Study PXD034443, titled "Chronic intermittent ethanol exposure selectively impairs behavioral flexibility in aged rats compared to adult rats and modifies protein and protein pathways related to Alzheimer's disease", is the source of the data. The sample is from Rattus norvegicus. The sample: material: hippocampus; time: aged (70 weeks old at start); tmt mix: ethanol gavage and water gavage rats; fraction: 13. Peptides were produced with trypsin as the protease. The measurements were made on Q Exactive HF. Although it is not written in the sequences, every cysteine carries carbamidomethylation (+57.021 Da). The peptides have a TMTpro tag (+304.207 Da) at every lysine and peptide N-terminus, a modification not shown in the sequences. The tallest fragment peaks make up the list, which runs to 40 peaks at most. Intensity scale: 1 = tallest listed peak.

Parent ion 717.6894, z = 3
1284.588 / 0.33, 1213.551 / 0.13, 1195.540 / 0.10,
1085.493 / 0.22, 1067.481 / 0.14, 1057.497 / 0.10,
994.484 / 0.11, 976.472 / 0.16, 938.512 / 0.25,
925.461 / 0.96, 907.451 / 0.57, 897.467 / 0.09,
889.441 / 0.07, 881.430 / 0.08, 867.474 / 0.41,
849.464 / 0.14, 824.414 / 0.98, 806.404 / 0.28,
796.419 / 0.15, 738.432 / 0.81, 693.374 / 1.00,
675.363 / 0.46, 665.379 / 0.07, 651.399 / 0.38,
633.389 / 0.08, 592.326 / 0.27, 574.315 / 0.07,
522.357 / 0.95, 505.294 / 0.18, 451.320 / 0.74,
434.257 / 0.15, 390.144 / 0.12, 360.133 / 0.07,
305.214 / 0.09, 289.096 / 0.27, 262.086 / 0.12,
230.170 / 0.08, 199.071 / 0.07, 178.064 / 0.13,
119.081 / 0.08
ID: EASTMTCQAESEAK
Match confidence: high, 99%
Also possible: none
Molecular formula: C75[13C]14H149N19[15N]4O33S2; Calculated mass: 2150.0481 Da; Precursor error: -0.8 ppm; Explained intensity: 93%; Cleavages seen: 13 of 13; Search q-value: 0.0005; From protein: GPRIN family member 3 (Gprin3, A0ABK0LZG4); Position in protein: 342-355; Organism: Rattus norvegicus
Labelled peaks: 262.086 is int(TC); 289.096 is int(CQ); 305.214 is cleaved tag; 360.133 is int(CQA); 390.144 is int(TCQ); 434.257 is b1; 451.320 is y1; 505.294 is b2; 522.357 is y2; 574.315 is b3-H2O; 592.326 is b3; 633.389 is y3-H2O; 651.399 is y3; 665.379 is a4; 675.363 is b4-H2O; 693.374 is b4; 738.432 is y4; 796.419 is a5; 806.404 is b5-H2O; 824.414 is b5; 849.464 is y5-H2O; 867.474 is y5; 897.467 is a6; 907.451 is b6-H2O; 925.461 is b6; 938.512 is y6; 1057.497 is a7; 1067.481 is b7-H2O; 1085.493 is b7; 1195.540 is b8-H2O; 1213.551 is b8; 1284.588 is b9